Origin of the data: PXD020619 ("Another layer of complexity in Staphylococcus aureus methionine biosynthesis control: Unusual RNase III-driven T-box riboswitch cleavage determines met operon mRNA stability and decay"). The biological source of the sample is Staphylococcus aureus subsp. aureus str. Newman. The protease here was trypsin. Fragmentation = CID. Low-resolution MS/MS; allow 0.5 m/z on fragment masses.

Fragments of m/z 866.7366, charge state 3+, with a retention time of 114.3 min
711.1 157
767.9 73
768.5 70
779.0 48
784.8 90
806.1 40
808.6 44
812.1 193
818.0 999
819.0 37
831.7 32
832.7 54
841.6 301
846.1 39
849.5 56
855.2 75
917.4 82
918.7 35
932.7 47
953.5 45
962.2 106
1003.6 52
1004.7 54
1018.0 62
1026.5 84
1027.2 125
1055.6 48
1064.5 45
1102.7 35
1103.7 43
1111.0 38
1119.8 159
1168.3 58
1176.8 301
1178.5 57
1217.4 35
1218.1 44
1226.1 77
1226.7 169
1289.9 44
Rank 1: DKGQETTLRDYLNFGPSEGENVE, probability 0.90
Modified residues: none; Theoretical neutral mass: 2597.1882 Da; Precursor error: -0.1 ppm; Protein match: Staphylococcal tandem lipoprotein (lpl9nm, A0A0H3K710); Organism: Staphylococcus aureus; Stretches of unproven order: D1-L12, G15-P16, G19-E20
Labelled peaks: [(711.1, "b12++"), (767.9, "b13++"), (784.8, "b21+++"), (818.0, "b22+++"), (841.6, "b14++"), (917.4, "y9"), (918.7, "b16++"), (962.2, "b17++"), (1026.5, "b18++"), (1064.5, "y10"), (1119.8, "b20++"), (1176.8, "b21++"), (1178.5, "y11"), (1226.1, "b22++")]